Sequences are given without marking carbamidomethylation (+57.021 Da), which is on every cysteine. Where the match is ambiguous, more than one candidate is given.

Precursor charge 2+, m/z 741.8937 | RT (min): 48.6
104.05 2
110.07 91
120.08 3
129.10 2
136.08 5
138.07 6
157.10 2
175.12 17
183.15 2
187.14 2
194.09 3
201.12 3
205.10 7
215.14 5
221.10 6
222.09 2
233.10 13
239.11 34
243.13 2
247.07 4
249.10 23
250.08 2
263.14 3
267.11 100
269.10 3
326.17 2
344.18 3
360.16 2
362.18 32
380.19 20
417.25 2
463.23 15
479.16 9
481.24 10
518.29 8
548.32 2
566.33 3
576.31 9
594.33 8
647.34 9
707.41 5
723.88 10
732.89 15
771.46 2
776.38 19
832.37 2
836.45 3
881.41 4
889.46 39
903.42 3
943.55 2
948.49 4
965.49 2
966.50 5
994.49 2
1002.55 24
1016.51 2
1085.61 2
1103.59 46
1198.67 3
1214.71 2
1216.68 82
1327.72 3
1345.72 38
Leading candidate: HELTILEETLER, probability 0.99
Mods: none; Molecular formula: C64H107N17O23; Calculated mass: 1481.7726 Da; Error: +0.2 ppm; Protein match: Phage shock protein PspA (pspA, A0A6L9JJ90); Order not fixed by the main ion series: L10-E11
Ion assignments: 267.11 b(2); 110.07 immonium H; 1216.68 y(10); 1103.59 y(9); 889.46 y(7); 1345.72 y(11); 239.11 a(2); 362.18 b(3)-H2O; 1002.55 y(8); 249.10 b(2)-H2O; 380.19 b(3); 776.38 y(6); 175.12 y(1); 463.23 b(4)-H2O; 732.89 p-H2O++; 481.24 b(4); 647.34 y(5); 576.31 b(5)-H2O; 594.33 b(5); 518.29 y(4); 215.14 int. LT; 707.41 b(6); 566.33 a(5); 1198.67 y(10)-H2O; 1327.72 y(11)-H2O; 836.45 b(7); 344.18 int. ELT; 187.14 int. LT-CO; 965.49 b(8); 243.13 int. EL; 417.25 y(3); 326.17 int. ELT-H2O

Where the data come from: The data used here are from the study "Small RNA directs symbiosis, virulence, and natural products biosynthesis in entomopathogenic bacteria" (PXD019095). The origin of the sample is Photorhabdus laumondii. Digestion of the proteins employed trypsin. Instrument = Q Exactive.